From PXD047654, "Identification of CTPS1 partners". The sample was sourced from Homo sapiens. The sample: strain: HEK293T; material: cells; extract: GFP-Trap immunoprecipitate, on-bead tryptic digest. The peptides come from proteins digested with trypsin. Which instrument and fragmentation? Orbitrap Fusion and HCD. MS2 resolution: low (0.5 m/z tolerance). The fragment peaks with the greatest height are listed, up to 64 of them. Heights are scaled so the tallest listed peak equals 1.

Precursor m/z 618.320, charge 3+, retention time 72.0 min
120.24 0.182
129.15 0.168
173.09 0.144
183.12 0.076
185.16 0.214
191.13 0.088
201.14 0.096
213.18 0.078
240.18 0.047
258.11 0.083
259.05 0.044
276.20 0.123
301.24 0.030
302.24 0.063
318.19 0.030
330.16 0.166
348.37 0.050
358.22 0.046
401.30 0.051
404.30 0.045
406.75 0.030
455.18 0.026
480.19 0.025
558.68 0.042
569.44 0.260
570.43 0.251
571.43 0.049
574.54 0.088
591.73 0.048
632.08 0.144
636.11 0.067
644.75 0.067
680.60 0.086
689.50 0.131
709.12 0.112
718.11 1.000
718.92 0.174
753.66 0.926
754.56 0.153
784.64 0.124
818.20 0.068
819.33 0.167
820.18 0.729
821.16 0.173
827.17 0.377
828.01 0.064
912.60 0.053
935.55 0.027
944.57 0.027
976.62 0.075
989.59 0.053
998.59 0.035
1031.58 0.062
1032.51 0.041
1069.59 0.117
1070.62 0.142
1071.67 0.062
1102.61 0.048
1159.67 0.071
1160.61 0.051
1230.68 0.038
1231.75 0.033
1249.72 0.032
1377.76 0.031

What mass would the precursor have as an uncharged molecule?
Neutral mass = 3 × (m/z − 1.00728) = 1851.938 Da.

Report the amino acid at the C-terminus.
Lysine [K].

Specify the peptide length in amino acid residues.
Its length is 16 residues.

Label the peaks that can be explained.
y2 +EK 276.20
y3 +K 404.30
y7 935.55
y9 2+ +VI 574.54
y10 2+ +D 632.08
y11 +D 1377.76
y11 2+ 689.50
y12 2+ +G 718.11
y13 2+ +A 753.66
y14 2+ +F 827.17
b2 +EA 201.14
y1-H2O 129.15
y2-H2O 258.11
y8-NH3 1031.58
y11-H2O 2+ 680.60
y12-H2O 2+ 709.12
b2-H2O 183.12
b3-H2O 330.16
b4-H2O 401.30
a2 173.09
immonium F 120.24
y8-NH3 13C 1032.51

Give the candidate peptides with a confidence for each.
EAFAGDDVIRDFLKEK, 0.99